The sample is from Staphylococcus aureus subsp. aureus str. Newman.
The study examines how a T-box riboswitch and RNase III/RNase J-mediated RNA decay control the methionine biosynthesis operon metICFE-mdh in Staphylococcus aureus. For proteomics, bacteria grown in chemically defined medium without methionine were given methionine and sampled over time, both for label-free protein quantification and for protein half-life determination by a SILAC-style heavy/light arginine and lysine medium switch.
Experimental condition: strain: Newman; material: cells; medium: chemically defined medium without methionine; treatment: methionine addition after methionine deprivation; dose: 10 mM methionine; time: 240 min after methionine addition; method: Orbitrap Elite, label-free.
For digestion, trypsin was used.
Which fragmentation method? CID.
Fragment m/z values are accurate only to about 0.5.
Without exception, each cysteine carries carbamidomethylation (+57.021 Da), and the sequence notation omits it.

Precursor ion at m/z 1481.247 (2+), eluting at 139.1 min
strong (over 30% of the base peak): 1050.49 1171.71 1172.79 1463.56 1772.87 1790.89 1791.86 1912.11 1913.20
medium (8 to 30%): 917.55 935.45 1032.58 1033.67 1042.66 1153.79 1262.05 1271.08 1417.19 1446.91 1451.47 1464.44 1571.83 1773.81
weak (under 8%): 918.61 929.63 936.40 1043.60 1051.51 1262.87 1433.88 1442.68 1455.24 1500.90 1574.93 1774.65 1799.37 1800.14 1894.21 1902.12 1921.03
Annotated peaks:
- y9, 929.63
- y10, 1042.66
- y11, 1171.71
- y14, 1500.90
- y15, 1571.83
- y18, 1912.11
- y23^2, 1271.08
- y25^2, 1417.19
- b7, 935.45
- b8, 1050.49
- b13, 1574.93
- b15, 1790.89
- y18-H2O, 1894.21
- b7-H2O, 917.55
- b8-H2O, 1032.58
- b15-H2O, 1772.87
- a12, 1433.88
- b7-H2O isotope, 918.61
- b7 isotope, 936.40
- b8-H2O isotope, 1033.67
- y10 isotope, 1043.60
- b8 isotope, 1051.51
- y11 isotope, 1172.79
- b15-H2O isotope, 1773.81
- b15 isotope, 1791.86
- y18 isotope, 1913.20
Putative IDs:
1. EYENRKDDIVQAITDELGAPLSLSER [0.90]
Modified residues: none
Elemental formula: C126H205N35O47
Share of listed intensity explained: 76%
Cleavages seen: 10 of 25
From protein: Putative aldehyde dehydrogenase (SAV2122, Q99SD6)
Precursor neutral mass: 2960.479 Da
Order not fixed by the main ion series: Y2-E3, N4-D7, I9-Q11, T14-D15, G18-R26